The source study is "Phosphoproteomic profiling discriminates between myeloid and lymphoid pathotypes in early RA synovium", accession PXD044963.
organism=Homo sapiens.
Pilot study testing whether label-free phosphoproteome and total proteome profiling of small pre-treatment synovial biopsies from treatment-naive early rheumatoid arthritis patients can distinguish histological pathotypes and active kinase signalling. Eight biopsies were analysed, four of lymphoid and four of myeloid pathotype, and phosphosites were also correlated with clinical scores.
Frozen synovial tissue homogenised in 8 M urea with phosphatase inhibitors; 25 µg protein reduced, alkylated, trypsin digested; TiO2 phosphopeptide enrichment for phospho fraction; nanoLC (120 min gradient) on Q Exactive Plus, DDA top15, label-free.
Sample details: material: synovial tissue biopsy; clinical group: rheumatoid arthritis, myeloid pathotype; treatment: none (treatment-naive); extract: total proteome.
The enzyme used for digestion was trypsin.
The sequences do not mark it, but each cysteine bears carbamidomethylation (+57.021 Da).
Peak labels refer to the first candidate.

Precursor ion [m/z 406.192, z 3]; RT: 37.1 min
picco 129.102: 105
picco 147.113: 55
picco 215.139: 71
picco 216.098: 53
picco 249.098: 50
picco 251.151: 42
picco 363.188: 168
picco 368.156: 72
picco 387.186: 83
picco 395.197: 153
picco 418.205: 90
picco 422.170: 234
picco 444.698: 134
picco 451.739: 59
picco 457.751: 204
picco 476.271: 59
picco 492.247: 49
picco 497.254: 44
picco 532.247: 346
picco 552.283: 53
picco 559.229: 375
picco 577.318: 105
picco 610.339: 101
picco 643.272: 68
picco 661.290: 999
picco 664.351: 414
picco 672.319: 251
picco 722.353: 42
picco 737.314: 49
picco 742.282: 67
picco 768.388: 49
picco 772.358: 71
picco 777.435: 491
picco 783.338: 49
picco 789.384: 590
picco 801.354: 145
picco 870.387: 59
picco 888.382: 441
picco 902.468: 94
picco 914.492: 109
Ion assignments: 129.102 -> y1-H2O, 147.113 -> y1, 216.098 -> b2, 422.170 -> y3, 444.698 -> y7²⁺, 559.229 -> y4, 672.319 -> y5, 783.338 -> y6-H2O, 801.354 -> y6, 888.382 -> y7
Putative peptide: SQLSELHCDK
Confidence in the match: very strong, 99%
Formula: C49H81N15O19S
Theoretical neutral mass: 1215.5554 Da
Explained intensity: 28%
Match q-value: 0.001
Protein: Hemoglobin subunit delta (HBD, P02042)
Species: Homo sapiens
Measured neutral mass: 1215.554 Da
Peptide ends: one end was not made by the enzyme
Order taken from the database: S1-Q2, C8-D9